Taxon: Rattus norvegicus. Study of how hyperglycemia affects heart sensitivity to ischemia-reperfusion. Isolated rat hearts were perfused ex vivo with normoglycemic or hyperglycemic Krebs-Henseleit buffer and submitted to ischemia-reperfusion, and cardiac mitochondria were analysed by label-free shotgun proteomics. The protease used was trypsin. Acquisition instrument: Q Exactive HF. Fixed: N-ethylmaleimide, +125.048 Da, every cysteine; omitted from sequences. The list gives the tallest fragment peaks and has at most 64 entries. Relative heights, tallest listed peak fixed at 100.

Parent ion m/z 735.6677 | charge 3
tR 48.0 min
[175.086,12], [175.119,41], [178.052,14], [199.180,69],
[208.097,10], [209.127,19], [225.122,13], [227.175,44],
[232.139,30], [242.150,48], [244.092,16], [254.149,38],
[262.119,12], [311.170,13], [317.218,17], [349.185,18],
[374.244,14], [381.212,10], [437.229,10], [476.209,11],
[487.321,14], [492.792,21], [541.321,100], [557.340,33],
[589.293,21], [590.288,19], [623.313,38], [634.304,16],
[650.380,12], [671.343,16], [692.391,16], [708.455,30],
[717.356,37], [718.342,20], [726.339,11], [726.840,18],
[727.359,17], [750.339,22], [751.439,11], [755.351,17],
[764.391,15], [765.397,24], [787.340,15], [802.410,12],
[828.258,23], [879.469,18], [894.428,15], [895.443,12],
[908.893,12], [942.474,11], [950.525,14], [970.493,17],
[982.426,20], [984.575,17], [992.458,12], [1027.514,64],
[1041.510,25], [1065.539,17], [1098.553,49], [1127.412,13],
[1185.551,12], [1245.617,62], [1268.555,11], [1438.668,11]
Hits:
  IQFNESFAEM[+15.9949]NKGTNEW[+15.9949]K, probability 0.40
  something unlisted, probability 0.60
Peaks accounted for: y2+ +W[+15.9949]K = 349.19, y6+ = 750.34, y10+ = 1268.56, y15++ = 908.89, y16++ +F = 982.43, b2+ +IQ = 242.15, b2-NH3+ = 225.12